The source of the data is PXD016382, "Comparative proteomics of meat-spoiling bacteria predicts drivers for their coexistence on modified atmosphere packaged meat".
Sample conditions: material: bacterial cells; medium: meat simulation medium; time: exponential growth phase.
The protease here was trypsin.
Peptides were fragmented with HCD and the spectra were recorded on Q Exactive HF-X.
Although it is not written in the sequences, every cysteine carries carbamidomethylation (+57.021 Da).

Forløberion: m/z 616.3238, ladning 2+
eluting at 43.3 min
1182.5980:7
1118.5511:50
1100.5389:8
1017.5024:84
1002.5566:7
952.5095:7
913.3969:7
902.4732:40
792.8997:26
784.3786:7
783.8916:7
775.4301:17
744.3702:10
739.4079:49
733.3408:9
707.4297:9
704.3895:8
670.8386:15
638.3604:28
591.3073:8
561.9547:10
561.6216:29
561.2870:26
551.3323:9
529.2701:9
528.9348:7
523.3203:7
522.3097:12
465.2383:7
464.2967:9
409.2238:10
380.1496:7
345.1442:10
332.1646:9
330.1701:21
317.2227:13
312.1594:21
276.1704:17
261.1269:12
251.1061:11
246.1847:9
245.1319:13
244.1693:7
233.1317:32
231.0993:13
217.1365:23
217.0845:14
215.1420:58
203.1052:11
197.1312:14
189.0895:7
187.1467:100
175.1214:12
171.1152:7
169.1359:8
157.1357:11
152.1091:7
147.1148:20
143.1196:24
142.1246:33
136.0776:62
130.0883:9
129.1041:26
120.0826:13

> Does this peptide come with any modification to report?
No modifications to list.

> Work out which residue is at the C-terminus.
Lysine, i.e. K.

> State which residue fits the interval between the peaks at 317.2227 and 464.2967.
The peaks are 147.0740 apart, matching phenylalanine (F) with residue mass 147.0684.

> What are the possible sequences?
ITDYTSSFAVK
Confidence: confident, 99%

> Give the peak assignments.
120.0826 -> Imm-F; 129.1041 -> y1-H2O+; 130.0883 -> y1-NH3+; 136.0776 -> Imm-Y; 143.1196 -> int(AV-CO); 147.1148 -> y1+; 171.1152 -> int(AV); 187.1467 -> a2+; 189.0895 -> int(TS); 197.1312 -> b2-H2O+; 215.1420 -> b2+; 217.0845 -> int(TD); 246.1847 -> y2+; 276.1704 -> y5++; 312.1594 -> b3-H2O+; 317.2227 -> y3+; 330.1701 -> b3+; 380.1496 -> int(TDY); 464.2967 -> y4+; 638.3604 -> y6+; 739.4079 -> y7+; 902.4732 -> y8+; 1017.5024 -> y9+; 1100.5389 -> y10-H2O+; 1118.5511 -> y10+

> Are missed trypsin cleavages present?
None.